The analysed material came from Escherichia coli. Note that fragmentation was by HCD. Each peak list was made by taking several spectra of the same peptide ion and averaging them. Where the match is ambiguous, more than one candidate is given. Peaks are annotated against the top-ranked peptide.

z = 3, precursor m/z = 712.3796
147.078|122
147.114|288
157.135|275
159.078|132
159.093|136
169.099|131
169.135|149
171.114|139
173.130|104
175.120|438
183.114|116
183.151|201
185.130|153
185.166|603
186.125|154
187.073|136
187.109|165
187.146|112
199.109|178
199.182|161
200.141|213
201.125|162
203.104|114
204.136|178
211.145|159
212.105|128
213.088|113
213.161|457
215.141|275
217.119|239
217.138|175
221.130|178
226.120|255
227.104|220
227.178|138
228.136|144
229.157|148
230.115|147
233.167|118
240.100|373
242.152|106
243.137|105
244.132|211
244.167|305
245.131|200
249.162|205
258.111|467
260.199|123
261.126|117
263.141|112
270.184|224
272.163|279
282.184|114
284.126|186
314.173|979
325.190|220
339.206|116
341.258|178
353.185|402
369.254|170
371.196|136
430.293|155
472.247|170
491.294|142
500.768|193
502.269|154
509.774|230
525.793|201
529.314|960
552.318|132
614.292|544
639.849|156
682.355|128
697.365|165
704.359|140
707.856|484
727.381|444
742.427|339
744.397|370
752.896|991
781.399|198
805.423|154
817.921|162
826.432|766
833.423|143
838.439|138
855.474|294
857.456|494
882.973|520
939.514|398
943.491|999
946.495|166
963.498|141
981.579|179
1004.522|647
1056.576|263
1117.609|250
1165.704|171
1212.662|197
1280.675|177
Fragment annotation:
* 175.120 = y1
* 529.314 = y5
* 742.427 = y7
* 857.456 = y8
* 1004.522 = y9
* 1117.609 = y10
* 1280.675 = y11
* 614.292 = b5
* 727.381 = b6
* 855.474 = b7
* 509.774 = b8^2
* 639.849 = b10^2
* 697.365 = b11^2
* 500.768 = b8-H2O^2
* 472.247 = int(DDIK)
* 552.318 = int(KYLF)
Best match: LRNDDIKYLFDNVPVGTR
Conf.: 99%
Also possible: nothing close
Mods: none; Formula: C95H151N27O29; Monoisotopic mass: 2134.1171 Da; Intensity explained: 22%; Cleavages seen: 9 of 17